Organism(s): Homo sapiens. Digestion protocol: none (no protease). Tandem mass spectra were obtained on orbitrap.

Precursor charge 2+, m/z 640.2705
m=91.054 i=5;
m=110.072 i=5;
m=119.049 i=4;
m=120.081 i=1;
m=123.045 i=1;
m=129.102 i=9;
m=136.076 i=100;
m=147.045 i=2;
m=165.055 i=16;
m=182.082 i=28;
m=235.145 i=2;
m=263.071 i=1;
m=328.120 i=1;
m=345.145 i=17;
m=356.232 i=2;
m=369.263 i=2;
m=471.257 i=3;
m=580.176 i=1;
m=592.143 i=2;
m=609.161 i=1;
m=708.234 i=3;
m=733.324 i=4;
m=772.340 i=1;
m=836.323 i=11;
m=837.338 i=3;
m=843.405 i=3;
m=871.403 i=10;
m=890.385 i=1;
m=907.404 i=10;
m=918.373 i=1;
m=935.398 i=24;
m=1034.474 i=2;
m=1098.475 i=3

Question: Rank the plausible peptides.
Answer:
1) KVQDM(+15.99)DCVYY	99%

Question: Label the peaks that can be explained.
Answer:
136.08	immonium Y
182.08	y_1
263.07	internal DM(+15.99)
345.15	y_2
356.23	b_3
471.26	b_4
733.32	b_6
836.32	b_7
871.40	b_8-CH4SO
907.40	a_8
918.37	b_8-NH3
935.40	b_8
1098.48	b_9

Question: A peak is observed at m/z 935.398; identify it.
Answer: Identity of m/z 935.398: b_8 - the first 8 residues (KVQDMDCV), charge 1+.

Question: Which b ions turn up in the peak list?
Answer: b3, b4, b6, b7, b8 and b9.

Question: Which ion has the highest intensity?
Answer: At m/z 136.076 the ion is immonium Y, which denotes the immonium ion of tyrosine.

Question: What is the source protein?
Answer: Interleukin-13 receptor subunit alpha-2 (IL13RA2, Q14627), residues 139 to 148.